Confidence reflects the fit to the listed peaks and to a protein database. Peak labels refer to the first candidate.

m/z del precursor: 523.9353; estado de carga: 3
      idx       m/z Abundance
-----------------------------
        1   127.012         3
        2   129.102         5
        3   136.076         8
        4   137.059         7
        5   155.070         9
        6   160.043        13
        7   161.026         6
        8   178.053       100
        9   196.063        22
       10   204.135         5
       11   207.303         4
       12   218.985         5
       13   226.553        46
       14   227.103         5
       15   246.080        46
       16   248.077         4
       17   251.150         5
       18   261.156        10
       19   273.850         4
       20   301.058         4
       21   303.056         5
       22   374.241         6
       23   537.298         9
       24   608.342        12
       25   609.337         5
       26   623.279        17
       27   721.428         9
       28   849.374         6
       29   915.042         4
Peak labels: 204.135 = y2, 261.156 = y3, 374.241 = y4, 537.298 = y5, 608.342 = y6, 721.428 = y7, 251.150 = b2, 623.279 = b5, 849.374 = b7, 129.102 = y1-18, 136.076 = Y immonium
Possible peptides:
1. LHENEPELAYLGGK (99%)
Formula: C70H108N18O23
Precursor error: +0.4 ppm
Share of listed intensity explained: 24%
Backbone bonds with an ion: 8 of 13
Source protein: Glucose-6-phosphate isomerase (pgi, A0A1M7T726)
Protein's organism: Fervidobacterium gondwanense
Observed mass: 1568.784 Da

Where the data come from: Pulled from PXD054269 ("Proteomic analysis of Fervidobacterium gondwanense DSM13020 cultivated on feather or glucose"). Sample from Fervidobacterium gondwanense DSM 13020. Sample conditions: strain: DSM 13020; genome: CP126501. Enzymatic digestion was performed using trypsin. The instrument used was Orbitrap Exploris 480.